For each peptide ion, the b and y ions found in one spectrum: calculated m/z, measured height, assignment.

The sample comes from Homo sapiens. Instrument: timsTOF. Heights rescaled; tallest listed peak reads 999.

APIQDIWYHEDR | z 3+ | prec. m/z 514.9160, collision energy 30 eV
-----
419.188 / 503 y3
453.199 / 538 y6^2
509.741 / 636 y7^2
525.267 / 335 b5
556.247 / 999 y4
567.254 / 503 y8^2
631.283 / 692 y9^2
638.351 / 601 b6
687.826 / 356 y10^2
719.311 / 992 y5
736.352 / 594 y11^2
905.390 / 755 y6
1018.474 / 377 y7
1133.501 / 629 y8
1261.560 / 531 y9
-----

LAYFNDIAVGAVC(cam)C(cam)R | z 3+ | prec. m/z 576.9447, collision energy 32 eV
-----
361.657 / 78 y6^2
495.180 / 98 y3
594.249 / 227 y4
609.303 / 176 b5
665.286 / 235 y5
691.321 / 129 y12^2
722.307 / 999 y6
724.330 / 247 b6
821.376 / 259 y7
892.413 / 540 y8
908.451 / 231 b8
-----

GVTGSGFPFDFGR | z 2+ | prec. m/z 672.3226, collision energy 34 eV
-----
494.236 / 358 y4
606.288 / 999 b7
641.304 / 348 y5
703.341 / 130 b8
738.357 / 586 y6
942.447 / 228 y8
-----

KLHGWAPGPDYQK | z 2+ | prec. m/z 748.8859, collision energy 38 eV
-----
379.245 / 661 b3
436.267 / 401 b4
438.235 / 252 y3
553.262 / 566 y4
622.346 / 834 b5
650.314 / 645 y5
693.383 / 330 b6
790.436 / 338 b7
804.389 / 999 y7
847.457 / 362 b8
875.426 / 559 y8
1059.537 / 315 b10
1118.526 / 220 y10
1255.585 / 252 y11
-----

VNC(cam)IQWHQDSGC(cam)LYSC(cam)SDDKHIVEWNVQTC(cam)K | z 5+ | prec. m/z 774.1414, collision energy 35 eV
-----
214.119 / 358 b2
468.224 / 924 y7^2
536.250 / 416 y4
635.318 / 999 y5
799.846 / 450 b13^2
935.440 / 341 y7
1053.473 / 758 y17^2
1163.551 / 83 y9
-----

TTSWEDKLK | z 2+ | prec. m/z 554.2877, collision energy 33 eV
-----
388.292 / 565 y3
476.214 / 304 b4
503.319 / 811 y4
605.257 / 376 b5
632.361 / 999 y5
720.284 / 413 b6
818.441 / 65 y6
905.473 / 514 y7
961.463 / 246 b8
-----

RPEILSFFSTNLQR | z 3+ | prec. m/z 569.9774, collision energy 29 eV
-----
348.706 / 792 b6^2
359.696 / 999 y6^2
530.305 / 431 y4
631.352 / 474 y5
646.835 / 594 b11^2
696.404 / 689 b6
718.384 / 560 y6
843.472 / 422 b7
865.453 / 396 y7
990.541 / 560 b8
-----

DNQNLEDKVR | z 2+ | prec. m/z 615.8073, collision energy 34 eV
-----
358.136 / 699 b3
472.179 / 90 b4
517.309 / 440 y4
585.263 / 909 b5
646.352 / 320 y5
759.436 / 779 y6
873.479 / 999 y7
1001.537 / 240 y8
-----

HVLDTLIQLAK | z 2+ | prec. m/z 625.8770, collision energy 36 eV
-----
218.150 / 372 y2
237.135 / 440 b2
331.234 / 813 y3
459.293 / 344 y4
465.246 / 451 b4
566.293 / 423 b5
572.377 / 390 y5
679.377 / 677 b6
685.461 / 327 y6
786.508 / 333 y7
792.461 / 999 b7
901.535 / 559 y8
920.520 / 621 b8
1014.619 / 768 y9
1033.604 / 310 b9
1104.641 / 56 b10
1113.688 / 231 y10
-----

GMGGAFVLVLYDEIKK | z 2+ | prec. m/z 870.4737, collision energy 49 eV
-----
246.091 / 467 b3
275.208 / 585 y2
374.149 / 746 b5
388.292 / 435 y3
517.334 / 639 y4
521.218 / 719 b6
620.286 / 822 b7
632.361 / 510 y5
733.370 / 854 b8
795.425 / 999 y6
832.439 / 532 b9
908.509 / 687 y7
945.523 / 365 b10
1007.577 / 687 y8
1120.661 / 758 y9
1219.730 / 376 y10
1366.798 / 376 y11
1437.835 / 48 y12
1494.857 / 226 y13
-----

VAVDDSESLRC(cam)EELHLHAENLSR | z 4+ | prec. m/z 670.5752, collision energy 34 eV
-----
489.278 / 685 y4
500.235 / 809 b5
538.783 / 923 y9^2
618.321 / 314 y5
689.358 / 752 y6
804.383 / 999 y13^2
826.417 / 828 y7
927.439 / 638 b16^2
939.501 / 552 y8
1076.560 / 485 y9
-----